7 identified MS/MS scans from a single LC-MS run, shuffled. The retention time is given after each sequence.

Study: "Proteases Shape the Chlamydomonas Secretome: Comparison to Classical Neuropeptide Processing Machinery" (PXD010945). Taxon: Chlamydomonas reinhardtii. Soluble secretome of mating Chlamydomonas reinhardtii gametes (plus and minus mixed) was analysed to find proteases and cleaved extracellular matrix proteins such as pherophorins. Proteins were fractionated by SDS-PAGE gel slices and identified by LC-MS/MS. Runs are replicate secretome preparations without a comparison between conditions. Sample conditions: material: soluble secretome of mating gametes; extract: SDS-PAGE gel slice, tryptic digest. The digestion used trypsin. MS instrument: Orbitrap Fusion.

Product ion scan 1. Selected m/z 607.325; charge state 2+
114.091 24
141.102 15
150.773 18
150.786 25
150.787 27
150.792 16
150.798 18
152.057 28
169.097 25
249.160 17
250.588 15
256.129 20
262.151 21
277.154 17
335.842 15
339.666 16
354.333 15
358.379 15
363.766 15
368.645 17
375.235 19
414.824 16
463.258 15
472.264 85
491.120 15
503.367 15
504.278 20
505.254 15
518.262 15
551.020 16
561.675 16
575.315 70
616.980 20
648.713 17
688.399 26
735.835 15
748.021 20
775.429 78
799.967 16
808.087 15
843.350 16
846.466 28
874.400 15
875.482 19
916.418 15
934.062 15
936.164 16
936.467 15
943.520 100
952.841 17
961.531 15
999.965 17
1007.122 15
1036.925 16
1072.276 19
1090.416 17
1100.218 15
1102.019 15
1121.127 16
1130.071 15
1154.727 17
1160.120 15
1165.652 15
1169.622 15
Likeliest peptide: [Acetyl]-VEPASIAELSR
P(correct): 0.99
Fragment annotation:
114.09 → a(1)
256.13 → int. PAS
262.15 → y(2)
375.24 → y(3)
463.26 → y(9)-18^2
472.26 → y(9)^2
504.28 → y(4)
575.32 → y(5)
688.40 → y(6)
775.43 → y(7)
846.47 → y(8)
943.52 → y(9)
Elution time: 91.7 minutes

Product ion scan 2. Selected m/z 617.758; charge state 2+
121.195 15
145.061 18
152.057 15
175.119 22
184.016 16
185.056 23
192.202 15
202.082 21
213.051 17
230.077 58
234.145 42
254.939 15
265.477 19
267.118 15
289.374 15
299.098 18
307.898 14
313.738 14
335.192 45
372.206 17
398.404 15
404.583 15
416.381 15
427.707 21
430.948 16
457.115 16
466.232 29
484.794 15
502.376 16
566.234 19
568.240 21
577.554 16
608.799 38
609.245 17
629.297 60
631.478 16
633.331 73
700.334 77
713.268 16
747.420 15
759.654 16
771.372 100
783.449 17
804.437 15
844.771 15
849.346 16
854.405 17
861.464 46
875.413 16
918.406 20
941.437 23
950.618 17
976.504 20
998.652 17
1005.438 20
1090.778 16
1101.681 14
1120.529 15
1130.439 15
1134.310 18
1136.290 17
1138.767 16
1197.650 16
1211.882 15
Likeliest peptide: DNSM[Oxidation]AAYMTSK
P(correct): 0.99
Fragment annotation:
202.08 → a(2)
213.05 → b(2)-17
230.08 → b(2)
234.15 → y(2)
299.10 → b(3)-18
335.19 → y(3)
466.23 → y(4)
609.25 → precursor-17^2
629.30 → y(5)
700.33 → y(6)
771.37 → y(7)
854.41 → y(8)-64
918.41 → y(8)
941.44 → y(9)-64
1005.44 → y(9)
Elution time: 31.5 minutes

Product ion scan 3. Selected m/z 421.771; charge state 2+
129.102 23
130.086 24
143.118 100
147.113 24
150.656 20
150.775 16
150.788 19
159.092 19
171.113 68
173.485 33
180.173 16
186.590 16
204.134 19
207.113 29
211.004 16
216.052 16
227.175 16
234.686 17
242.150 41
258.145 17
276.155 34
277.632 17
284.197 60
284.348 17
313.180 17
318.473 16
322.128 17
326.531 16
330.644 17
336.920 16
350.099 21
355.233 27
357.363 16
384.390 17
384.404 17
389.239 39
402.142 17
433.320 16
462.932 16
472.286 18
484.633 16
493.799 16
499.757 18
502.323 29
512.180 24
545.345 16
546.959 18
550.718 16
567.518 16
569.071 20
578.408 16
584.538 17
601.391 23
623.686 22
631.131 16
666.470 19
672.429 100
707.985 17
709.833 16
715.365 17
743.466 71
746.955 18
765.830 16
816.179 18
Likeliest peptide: VAAVLIEK
P(correct): 0.99
Fragment annotation:
129.10 → y(1)-18
130.09 → y(1)-17
143.12 → a(2)
147.11 → y(1)
171.11 → b(2)
242.15 → b(3)
258.15 → y(2)-18
276.16 → y(2)
284.20 → int. AVL
355.23 → int. AAVL
389.24 → y(3)
502.32 → y(4)
601.39 → y(5)
672.43 → y(6)
743.47 → y(7)
Elution time: 52.4 minutes

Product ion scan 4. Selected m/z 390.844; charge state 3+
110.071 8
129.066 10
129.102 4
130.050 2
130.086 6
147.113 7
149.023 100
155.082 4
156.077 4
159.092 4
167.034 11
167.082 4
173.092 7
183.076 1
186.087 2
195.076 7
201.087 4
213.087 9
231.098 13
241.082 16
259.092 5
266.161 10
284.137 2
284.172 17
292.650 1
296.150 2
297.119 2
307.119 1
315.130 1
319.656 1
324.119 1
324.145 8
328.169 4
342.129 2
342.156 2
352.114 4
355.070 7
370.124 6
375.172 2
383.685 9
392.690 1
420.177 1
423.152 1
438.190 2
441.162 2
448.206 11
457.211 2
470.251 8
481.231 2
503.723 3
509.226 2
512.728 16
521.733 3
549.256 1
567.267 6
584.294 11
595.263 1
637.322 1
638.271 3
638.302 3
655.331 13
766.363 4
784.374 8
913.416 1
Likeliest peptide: GAEEEANWHK
P(correct): 0.99
Fragment annotation:
110.07 → imm(H)
129.07 → b(2)
129.10 → y(1)-18
130.09 → y(1)-17
147.11 → y(1)
159.09 → imm(W)
266.16 → y(2)-18
284.14 → y(4)-17^2
284.17 → y(2)
292.65 → y(4)^2
297.12 → int. EAN-18
315.13 → int. EAN
319.66 → y(5)-17^2
328.17 → y(5)^2
383.69 → y(6)-18^2
392.69 → y(6)^2
438.19 → int. NWH
448.21 → y(7)-18^2
457.21 → y(7)^2
470.25 → y(3)
509.23 → int. ANWH
512.73 → y(8)-18^2
521.73 → y(8)^2
567.27 → y(4)-17
584.29 → y(4)
638.30 → y(5)-17
655.33 → y(5)
766.36 → y(6)-18
784.37 → y(6)
913.42 → y(7)
Elution time: 25.9 minutes

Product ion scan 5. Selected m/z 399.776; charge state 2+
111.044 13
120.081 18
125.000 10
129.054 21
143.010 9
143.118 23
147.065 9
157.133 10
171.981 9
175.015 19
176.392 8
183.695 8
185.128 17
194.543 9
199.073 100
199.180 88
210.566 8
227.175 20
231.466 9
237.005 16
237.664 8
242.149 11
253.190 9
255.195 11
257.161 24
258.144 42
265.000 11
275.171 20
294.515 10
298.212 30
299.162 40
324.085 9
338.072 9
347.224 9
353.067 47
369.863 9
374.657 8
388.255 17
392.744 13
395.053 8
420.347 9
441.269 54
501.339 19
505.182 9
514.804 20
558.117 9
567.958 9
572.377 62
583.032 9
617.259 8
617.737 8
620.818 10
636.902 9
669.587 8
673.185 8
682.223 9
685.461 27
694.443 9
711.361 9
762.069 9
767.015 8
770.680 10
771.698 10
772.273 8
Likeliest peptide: LLALIQK
P(correct): 0.99
Fragment annotation:
199.18 → a(2)
227.18 → b(2)
257.16 → y(2)-18
258.14 → y(2)-17
275.17 → y(2)
298.21 → b(3)
388.26 → y(3)
501.34 → y(4)
572.38 → y(5)
685.46 → y(6)
Elution time: 70.9 minutes

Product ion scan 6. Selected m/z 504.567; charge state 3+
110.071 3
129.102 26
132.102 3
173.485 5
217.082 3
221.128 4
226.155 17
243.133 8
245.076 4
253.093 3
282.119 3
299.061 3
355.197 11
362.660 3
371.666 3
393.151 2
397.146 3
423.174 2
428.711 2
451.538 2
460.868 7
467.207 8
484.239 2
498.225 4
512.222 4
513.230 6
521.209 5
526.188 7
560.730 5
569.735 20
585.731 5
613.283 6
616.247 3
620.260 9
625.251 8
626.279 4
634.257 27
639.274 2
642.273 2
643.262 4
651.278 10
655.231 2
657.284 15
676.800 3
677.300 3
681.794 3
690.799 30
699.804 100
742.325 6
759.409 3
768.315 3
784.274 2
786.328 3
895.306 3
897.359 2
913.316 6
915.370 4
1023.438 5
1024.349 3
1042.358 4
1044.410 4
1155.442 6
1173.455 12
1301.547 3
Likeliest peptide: IPKEEEESGHDEL
P(correct): 0.99
Fragment annotation:
110.07 → imm(H)
132.10 → y(1)
217.08 → int. ES
226.16 → int. PK
243.13 → y(2)-18
245.08 → int. DE
253.09 → int. HD
282.12 → int. SGH
355.20 → int. PKE
397.15 → int. SGHD
484.24 → int. PKEE
513.23 → y(4)
613.28 → int. PKEEE
626.28 → b(11)^2
639.27 → y(6)-18
642.27 → y(11)-18^2
651.28 → y(11)^2
657.28 → y(6)
681.79 → b(12)-18^2
690.80 → b(12)^2
699.80 → y(12)^2
742.33 → int. PKEEEE
768.32 → y(7)-18
786.33 → y(7)
897.36 → y(8)-18
915.37 → y(8)
1044.41 → y(9)
1155.44 → y(10)-18
1173.46 → y(10)
1301.55 → y(11)
Elution time: 38.2 minutes

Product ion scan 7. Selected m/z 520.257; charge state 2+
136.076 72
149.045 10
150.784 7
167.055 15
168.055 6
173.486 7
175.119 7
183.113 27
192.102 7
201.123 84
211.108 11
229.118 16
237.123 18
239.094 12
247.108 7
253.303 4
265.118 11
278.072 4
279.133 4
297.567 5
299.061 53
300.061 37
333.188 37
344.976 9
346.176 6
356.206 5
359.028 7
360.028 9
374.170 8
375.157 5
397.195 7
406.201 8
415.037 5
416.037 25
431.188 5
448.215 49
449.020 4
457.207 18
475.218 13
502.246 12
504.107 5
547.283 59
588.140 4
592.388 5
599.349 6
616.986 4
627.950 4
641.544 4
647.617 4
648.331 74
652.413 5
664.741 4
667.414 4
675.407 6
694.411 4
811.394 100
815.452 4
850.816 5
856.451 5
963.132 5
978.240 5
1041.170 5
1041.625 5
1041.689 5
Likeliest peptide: EVYTVDSAR
P(correct): 0.99
Fragment annotation:
136.08 → imm(Y)
175.12 → y(1)
201.12 → a(2)
211.11 → b(2)-18
229.12 → b(2)
237.12 → int. YT-28
247.11 → int. YT-18
265.12 → int. YT
333.19 → y(3)
374.17 → b(3)-18
397.20 → y(7)-18^2
406.20 → y(7)^2
431.19 → y(4)-17
448.22 → y(4)
475.22 → b(4)-18
547.28 → y(5)
648.33 → y(6)
811.39 → y(7)
Elution time: 35.5 minutes